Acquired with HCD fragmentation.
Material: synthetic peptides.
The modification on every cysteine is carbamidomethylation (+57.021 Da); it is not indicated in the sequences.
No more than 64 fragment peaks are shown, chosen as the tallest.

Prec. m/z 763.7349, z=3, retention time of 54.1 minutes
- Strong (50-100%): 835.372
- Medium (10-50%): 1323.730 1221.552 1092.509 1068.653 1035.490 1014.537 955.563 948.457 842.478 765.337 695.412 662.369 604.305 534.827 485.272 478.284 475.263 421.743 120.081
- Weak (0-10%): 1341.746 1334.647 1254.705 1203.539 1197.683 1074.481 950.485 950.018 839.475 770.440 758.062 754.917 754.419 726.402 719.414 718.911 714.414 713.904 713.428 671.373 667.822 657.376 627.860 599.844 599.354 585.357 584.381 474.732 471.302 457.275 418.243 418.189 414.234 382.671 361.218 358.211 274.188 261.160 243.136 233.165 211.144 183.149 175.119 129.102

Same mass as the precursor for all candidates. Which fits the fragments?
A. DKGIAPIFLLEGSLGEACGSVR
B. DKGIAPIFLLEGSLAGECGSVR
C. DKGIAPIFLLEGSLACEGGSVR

C fits best.

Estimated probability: 98%
Fragment matches: 120.081: imm(F), 175.119: y_1, 183.149: int PI-CO, 211.144: int PI, 233.165: int IF-CO, 243.136: b_5(2+), 261.160: int IF, 274.188: y_2, 358.211: int PIF, 361.218: y_3, 382.671: y_7(2+), 414.234: b_4, 418.189: y_8(2+), 418.243: y_4, 421.743: b_8(2+), 457.275: a_5, 474.732: y_9(2+), 475.263: y_5, 478.284: b_9(2+), 485.272: b_5, 534.827: b_10(2+), 584.381: int PIFLL, 599.354: b_11(2+), 604.305: y_6, 627.860: b_12(2+), 662.369: b_13-H2O(2+), 667.822: y_13(2+), 671.373: b_13(2+), 695.412: b_7, 713.428: int PIFLLE, 718.911: b_14-H2O(2+), 719.414: b_14-H2O(2+) iso1, 754.917: b_15-NH3(2+), 758.062: p-NH3(3+), 835.372: y_8, 842.478: b_8, 948.457: y_9, 955.563: b_9, 1014.537: y_20-H2O(2+), 1035.490: y_10, 1068.653: b_10, 1092.509: y_11, 1197.683: b_11, 1203.539: y_12-H2O, 1221.552: y_12, 1254.705: b_12, 1323.730: b_13-H2O, 1334.647: y_13, 1341.746: b_13